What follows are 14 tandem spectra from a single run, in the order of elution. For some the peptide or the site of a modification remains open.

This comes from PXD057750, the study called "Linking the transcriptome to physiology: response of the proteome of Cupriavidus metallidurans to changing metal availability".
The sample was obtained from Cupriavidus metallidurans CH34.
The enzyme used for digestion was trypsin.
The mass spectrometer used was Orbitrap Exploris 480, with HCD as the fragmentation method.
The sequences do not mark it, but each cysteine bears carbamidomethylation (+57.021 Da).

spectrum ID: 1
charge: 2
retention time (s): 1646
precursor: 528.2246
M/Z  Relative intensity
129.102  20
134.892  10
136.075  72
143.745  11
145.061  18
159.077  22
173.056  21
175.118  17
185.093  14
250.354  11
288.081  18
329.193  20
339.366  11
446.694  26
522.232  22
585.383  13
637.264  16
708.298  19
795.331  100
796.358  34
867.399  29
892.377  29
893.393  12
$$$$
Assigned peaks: {"Imm-Y": 136.075, "internal-SA": 159.077, "y1": 175.118, "internal-PS": 185.093, "y8^2": 446.694, "y4": 522.232, "y5": 637.264, "y6": 708.298, "y7": 795.331, "y8": 892.377}
Potential peptides:
* YPSADESMR 95%
From protein: Rad50/SbcC-type AAA domain-containing protein (Rmet_2830, Q1LJH3)

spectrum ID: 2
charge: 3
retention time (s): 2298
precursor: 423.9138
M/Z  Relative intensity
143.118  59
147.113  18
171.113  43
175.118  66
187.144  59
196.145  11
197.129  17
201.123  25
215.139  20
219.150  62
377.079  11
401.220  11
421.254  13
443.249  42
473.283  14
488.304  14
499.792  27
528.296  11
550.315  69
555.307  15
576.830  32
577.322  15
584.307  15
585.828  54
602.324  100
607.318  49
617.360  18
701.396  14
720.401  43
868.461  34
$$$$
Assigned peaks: {"a2": 143.118, "b2": 171.113, "y1": 175.118, "internal-TI-CO": 187.144, "internal-TI-H2O": 197.129, "internal-TI": 215.139, "y3": 401.220, "y7^2": 443.249, "y8^2": 499.792, "y9^2": 550.315, "y10-H2O^2": 576.830, "y10-NH3^2": 577.322, "y10^2": 585.828, "y7-NH3": 868.461}
Potential peptides:
* VATITLNRPER 95%
From protein: Enoyl-CoA hydratase/isomerase (Rmet_2200, Q1LL97)

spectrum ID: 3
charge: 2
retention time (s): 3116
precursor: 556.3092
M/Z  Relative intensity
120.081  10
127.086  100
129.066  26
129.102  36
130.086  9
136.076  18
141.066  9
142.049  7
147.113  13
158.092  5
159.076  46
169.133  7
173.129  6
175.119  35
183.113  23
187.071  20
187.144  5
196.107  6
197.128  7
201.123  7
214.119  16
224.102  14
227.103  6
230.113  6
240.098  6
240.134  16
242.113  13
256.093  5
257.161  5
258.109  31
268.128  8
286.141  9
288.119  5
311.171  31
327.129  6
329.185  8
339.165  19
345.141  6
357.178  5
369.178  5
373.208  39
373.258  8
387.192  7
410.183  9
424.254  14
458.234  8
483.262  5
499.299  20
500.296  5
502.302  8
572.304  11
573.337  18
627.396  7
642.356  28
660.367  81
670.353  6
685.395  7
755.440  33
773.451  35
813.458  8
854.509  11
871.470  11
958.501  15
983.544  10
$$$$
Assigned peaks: {"y1-NH3": 158.092, "y1": 175.119, "a3": 329.185, "b3-H2O": 339.165, "b3": 357.178, "b6": 670.353, "y7": 755.440, "y9": 983.544}
Potential peptides:
* QLDAELGPLR 45%

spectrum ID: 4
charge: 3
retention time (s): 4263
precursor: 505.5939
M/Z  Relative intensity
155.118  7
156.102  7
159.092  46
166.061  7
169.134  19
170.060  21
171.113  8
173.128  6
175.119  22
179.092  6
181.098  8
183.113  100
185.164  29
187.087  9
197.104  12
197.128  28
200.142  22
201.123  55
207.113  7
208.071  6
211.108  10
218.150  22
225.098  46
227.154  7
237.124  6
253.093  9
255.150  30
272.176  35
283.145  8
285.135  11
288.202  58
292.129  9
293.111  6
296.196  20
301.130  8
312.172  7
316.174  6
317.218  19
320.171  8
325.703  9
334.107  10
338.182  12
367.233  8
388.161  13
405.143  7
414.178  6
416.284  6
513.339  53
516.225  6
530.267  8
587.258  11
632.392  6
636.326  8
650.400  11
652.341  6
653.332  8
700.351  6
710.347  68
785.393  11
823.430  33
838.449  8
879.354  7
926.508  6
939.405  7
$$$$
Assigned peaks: none made
Potential peptides: unidentified
Part of the spectrum fits: EVLSHYQAYEFHPVVAK/4 at m/z 505.01, with y2 218.150, y3 317.218, y4 416.284, y5 513.339, y6 650.400, y8 926.508

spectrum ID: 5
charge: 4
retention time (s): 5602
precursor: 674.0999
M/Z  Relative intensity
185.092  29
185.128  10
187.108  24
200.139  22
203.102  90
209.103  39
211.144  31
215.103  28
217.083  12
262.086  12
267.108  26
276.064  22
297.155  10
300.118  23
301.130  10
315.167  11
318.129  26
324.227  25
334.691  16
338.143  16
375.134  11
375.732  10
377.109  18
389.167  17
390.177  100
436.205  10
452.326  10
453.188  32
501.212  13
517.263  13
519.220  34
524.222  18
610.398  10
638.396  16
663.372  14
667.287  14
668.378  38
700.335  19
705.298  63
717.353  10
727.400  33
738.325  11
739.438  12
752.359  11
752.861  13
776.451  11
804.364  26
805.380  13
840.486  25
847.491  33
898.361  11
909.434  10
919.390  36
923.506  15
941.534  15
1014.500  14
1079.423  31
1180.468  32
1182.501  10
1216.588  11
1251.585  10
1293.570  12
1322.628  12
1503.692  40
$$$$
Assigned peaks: {"a2": 187.108, "b2": 215.103, "y4": 436.205, "y6": 663.372, "y20^3": 727.400, "y7": 776.451, "y8": 847.491}
Potential peptides:
* VDSPDTFERPIYAGNAIAIVKSSDK 90%
From protein: Electron transfer flavoprotein subunit alpha (etfA, Q1LQF2)

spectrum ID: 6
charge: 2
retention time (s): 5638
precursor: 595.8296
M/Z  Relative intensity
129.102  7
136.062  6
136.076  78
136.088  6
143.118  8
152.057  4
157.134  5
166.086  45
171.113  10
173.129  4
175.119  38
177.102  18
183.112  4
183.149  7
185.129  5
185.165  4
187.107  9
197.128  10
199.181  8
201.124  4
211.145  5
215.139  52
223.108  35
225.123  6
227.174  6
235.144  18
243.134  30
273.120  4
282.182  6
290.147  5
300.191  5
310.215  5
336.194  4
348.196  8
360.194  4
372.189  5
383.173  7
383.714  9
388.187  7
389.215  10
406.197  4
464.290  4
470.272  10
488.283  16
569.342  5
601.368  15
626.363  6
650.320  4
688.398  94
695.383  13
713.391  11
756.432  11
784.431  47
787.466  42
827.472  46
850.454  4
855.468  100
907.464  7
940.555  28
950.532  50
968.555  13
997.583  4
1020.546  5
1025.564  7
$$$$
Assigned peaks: {"y1": 166.086, "y2": 223.108, "y3": 336.194, "b7-H2O^2": 348.196, "b8-H2O^2": 383.714, "y4-H2O": 389.215, "b4": 470.272, "b5": 569.342, "b6": 626.363, "b7-H2O": 695.383, "b7": 713.391, "a8": 756.432, "b8": 784.431, "a9": 827.472, "b9": 855.468, "a10": 940.555, "b10-H2O": 950.532, "b10": 968.555, "a11": 997.583, "b11": 1025.564}
Potential peptides:
* VRVDVGSAAIGF 99%
From protein: Uncharacterized protein (Rmet_2632, Q1LK17)

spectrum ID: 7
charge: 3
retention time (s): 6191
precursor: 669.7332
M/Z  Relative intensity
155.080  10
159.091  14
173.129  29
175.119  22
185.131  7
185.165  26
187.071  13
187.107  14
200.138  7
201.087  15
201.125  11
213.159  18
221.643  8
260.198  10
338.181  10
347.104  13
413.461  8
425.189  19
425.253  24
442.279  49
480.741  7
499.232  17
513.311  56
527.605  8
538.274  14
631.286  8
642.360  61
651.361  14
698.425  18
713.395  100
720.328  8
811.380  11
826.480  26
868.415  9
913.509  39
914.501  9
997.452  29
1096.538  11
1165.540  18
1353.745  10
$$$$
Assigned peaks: none made
Potential peptides: none found
Part of the spectrum fits: WTHLLCGEVSLAEAPGLR/3 at m/z 670.35, with y1 175.119, y4 442.279, y5 513.311, b4 538.274, y6 642.360, b5 651.361, y7 713.395, y8 826.480, b7 868.415, y9 913.509, b8 997.452

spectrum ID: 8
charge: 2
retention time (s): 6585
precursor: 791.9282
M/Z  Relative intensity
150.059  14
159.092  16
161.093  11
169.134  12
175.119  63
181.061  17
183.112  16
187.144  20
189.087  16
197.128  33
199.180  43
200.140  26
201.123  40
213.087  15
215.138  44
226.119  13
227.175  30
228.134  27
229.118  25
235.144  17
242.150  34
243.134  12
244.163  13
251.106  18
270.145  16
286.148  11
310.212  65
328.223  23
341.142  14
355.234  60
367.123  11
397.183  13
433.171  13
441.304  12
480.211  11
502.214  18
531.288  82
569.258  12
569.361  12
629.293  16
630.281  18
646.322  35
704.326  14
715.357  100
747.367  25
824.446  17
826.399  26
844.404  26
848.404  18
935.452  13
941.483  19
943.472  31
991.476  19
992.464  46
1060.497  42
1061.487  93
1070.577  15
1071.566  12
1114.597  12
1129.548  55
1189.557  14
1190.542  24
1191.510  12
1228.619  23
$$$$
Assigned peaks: {"Imm-W": 159.092, "a2": 199.180, "b2": 227.175, "internal-PQD": 341.142, "b3": 355.234, "internal-PQDLD": 569.258, "y6": 715.357, "y7-H2O": 826.399, "y7": 844.404, "y8": 943.472, "y9": 1129.548, "y10": 1228.619}
Potential peptides:
* LLQVWVEPQDLDK 95%
From protein: Aminopeptidase N (pepN, Q1LQ14)

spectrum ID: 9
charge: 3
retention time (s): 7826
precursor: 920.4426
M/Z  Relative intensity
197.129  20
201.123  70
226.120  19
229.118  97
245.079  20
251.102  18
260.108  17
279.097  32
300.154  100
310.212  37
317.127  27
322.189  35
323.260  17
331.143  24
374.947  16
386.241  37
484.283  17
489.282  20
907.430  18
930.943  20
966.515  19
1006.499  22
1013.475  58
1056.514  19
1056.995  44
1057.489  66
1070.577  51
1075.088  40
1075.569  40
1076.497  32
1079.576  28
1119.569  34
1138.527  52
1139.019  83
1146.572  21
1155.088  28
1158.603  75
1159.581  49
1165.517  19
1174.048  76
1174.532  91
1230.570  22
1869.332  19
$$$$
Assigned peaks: none made
Potential peptides: none found

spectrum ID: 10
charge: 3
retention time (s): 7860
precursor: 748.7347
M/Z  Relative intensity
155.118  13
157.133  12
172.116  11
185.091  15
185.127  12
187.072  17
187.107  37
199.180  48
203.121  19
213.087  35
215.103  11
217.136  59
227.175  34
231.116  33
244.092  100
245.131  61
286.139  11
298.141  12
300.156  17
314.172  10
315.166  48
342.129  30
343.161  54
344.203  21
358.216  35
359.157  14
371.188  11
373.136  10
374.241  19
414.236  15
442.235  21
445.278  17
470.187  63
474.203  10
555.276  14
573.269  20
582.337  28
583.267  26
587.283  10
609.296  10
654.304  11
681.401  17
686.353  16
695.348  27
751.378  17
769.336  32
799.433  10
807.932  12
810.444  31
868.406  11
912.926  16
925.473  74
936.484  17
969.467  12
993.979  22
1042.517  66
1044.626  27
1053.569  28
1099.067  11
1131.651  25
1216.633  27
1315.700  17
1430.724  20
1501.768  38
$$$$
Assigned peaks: none made
Potential peptides: not identified

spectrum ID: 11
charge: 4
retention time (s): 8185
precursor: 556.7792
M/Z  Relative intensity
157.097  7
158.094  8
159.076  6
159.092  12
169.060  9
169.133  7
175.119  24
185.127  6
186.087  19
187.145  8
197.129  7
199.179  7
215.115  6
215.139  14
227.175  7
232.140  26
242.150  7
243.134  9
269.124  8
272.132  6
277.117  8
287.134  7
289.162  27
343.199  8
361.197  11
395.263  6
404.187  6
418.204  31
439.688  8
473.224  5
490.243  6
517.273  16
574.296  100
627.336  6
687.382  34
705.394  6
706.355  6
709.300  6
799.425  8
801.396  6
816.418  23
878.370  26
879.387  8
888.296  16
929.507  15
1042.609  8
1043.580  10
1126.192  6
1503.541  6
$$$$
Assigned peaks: none made
Potential peptides: unknown

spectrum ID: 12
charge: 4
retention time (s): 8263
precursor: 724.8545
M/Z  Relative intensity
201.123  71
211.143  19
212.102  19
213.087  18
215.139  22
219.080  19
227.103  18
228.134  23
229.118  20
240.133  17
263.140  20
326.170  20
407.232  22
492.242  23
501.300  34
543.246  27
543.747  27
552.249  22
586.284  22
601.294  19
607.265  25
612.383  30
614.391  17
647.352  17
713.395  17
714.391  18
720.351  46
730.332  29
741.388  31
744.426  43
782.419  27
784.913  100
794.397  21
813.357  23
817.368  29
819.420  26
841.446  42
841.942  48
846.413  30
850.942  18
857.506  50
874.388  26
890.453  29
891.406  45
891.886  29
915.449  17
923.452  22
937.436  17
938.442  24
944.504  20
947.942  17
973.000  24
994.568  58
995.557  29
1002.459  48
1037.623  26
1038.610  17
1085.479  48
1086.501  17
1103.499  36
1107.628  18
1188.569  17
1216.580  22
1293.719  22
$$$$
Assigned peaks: none made
Potential peptides: unknown
Part of the spectrum fits: VRTDEESGQTIISGMGELHLEILVDR/4 at m/z 725.12, with b5 601.294, b6 730.332, y6 744.426, b7 817.368, y7 857.506, b8 874.388, y8 994.568, b10 1103.499, b11 1216.580, y11 1293.719

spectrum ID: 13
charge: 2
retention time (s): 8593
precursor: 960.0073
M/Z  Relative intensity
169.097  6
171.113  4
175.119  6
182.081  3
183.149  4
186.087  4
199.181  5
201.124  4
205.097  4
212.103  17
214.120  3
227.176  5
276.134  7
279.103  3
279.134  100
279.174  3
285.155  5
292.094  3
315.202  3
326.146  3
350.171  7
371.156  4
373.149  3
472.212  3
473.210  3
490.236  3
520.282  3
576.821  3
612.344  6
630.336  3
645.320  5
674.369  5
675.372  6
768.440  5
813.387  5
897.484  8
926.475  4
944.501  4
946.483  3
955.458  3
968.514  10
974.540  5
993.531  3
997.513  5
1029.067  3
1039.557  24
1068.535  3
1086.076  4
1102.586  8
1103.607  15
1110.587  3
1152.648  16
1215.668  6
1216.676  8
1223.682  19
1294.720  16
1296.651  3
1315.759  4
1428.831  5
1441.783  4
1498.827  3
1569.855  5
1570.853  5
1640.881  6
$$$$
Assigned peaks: none made
Potential peptides: no confident match

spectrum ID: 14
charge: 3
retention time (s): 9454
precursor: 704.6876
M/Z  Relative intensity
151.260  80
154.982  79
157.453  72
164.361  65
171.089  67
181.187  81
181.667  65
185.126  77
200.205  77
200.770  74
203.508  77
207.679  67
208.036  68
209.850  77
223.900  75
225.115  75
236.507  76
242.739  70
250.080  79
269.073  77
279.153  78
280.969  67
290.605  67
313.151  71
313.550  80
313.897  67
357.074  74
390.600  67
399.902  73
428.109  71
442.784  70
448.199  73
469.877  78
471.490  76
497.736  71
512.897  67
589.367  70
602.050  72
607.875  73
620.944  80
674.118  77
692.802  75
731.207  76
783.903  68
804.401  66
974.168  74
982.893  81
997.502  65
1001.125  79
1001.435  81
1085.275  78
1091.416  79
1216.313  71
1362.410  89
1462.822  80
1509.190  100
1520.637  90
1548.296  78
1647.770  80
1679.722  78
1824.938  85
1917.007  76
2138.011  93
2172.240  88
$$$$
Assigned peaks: none made
Potential peptides: not identified